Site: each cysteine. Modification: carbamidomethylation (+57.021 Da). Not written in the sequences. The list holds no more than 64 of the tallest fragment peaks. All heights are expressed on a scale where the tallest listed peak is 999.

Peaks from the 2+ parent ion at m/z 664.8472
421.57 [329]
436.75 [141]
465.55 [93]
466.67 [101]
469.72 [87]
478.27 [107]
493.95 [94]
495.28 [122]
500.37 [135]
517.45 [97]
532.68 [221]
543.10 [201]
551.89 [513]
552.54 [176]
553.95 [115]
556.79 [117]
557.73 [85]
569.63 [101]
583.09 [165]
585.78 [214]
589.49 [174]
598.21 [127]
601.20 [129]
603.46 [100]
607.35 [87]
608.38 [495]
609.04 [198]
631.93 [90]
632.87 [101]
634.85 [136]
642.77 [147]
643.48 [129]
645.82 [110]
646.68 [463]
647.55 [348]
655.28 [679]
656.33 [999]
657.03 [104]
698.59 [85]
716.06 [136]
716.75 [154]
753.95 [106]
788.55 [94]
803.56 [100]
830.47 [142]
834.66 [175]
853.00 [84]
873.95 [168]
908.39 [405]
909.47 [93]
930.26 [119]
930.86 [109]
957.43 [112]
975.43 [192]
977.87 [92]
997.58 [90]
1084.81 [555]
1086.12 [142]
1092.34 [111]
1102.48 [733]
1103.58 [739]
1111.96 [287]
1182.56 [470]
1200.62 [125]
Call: IIGDTLAQYNAK plus a sodium ion in place of a proton (+21.982 Da), site not determined
How sure: good
Also possible: none close
Protein match: Carbohydrate esterase family 4 protein (M408DRAFT_333574, A0A0C3AMK7); Location: 55-66
Peak annotations: y4 (495.28), y8 (908.39), y10 +GD[Cation:Na] (1102.48), y10++ (551.89), y11++ +I (608.38), b4 (421.57), b8 (834.66), b9 +Y (997.58), b11 +NA (1182.56), parent-H2O++ (656.33), y8 M+1 (909.47)

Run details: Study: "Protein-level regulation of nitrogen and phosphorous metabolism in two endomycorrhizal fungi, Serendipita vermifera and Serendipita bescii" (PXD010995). The material is from Serendipita vermifera MAFF 305830. The sample: method: 2D LC-MS/MS, LTQ Orbitrap. Digest: trypsin. The fragment scans are low resolution (about ±0.5 m/z).